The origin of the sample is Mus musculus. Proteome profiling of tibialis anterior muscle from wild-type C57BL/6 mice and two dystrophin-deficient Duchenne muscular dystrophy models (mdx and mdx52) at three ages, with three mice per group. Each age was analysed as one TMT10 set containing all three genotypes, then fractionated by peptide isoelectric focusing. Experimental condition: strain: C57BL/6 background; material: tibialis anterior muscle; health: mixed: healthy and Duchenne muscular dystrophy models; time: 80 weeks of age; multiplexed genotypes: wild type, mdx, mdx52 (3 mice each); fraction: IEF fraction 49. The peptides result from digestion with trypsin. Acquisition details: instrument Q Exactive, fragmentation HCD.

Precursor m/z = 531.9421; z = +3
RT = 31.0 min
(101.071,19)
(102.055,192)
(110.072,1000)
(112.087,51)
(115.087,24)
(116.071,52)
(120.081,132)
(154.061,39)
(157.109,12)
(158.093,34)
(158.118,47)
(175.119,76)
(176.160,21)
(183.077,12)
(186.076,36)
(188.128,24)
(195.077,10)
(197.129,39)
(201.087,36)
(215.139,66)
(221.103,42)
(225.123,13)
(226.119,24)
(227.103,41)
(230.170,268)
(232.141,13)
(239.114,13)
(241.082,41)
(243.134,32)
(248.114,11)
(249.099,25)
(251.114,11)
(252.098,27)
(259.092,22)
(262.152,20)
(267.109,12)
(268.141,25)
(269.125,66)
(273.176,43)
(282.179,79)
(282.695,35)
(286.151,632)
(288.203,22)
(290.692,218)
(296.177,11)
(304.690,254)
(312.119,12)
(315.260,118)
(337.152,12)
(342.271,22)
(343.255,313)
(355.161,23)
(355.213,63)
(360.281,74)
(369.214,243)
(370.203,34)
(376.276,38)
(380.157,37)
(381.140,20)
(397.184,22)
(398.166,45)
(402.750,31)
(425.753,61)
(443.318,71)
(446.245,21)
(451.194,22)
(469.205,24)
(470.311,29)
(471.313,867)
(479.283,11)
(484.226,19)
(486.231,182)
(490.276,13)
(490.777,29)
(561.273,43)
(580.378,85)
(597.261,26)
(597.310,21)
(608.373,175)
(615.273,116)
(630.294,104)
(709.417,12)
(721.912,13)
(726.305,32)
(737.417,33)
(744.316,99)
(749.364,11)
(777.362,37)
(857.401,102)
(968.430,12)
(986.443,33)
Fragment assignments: imm(H) = 110.072 | b2 = 471.313 | y2 = 286.151 | b1 = 343.255 | tag ion = 230.170 | b3++ = 304.690 | b4++ = 369.214 | imm(E) = 102.055 | y4 = 486.231 | b3 = 608.373 | a1 = 315.260 | y5 = 615.273 | y7 = 857.401 | y6 = 744.316 | a3 = 580.378 | y1 = 175.119 | a2 = 443.318 | int(EL-CO) = 215.139 | y2-NH3 = 269.125 | b5++ = 425.753 | imm(R-NH3) = 112.087 | y3-NH3 = 398.166 | int(EE[Dehydrated]) = 241.082 | int(EA) = 201.087 | y1-NH3 = 158.093 | b4 = 737.417 | y8 = 986.443 | y6-H2O = 726.305 | int(EL) = 243.134 | y5-H2O = 597.261 | int(HE-H2O) = 249.099 | y2-H2O = 268.141 | y4-NH3 = 469.205 | int(EE) = 259.092 | y3-H2O = 397.184 | imm(Q) = 101.071 | int(HE-CO) = 239.114 | b6++ = 490.276 | int(EL-H2O) = 225.123 | int(EA-H2O) = 183.077 | int(AEE[Dehydrated]) = 312.119 | y8-H2O = 968.430 | y1-H2O = 157.109 | a4 = 709.417 | int(HE) = 267.109 | b3-NH3++ = 296.177
Candidate sequences:
* [TMT6plex]-IQHELEEAEE[Dehydrated]R [45%]
* [TMT6plex]-LQHELEEAEE[Dehydrated]R [45%]
Precursor neutral mass: 1592.804 Da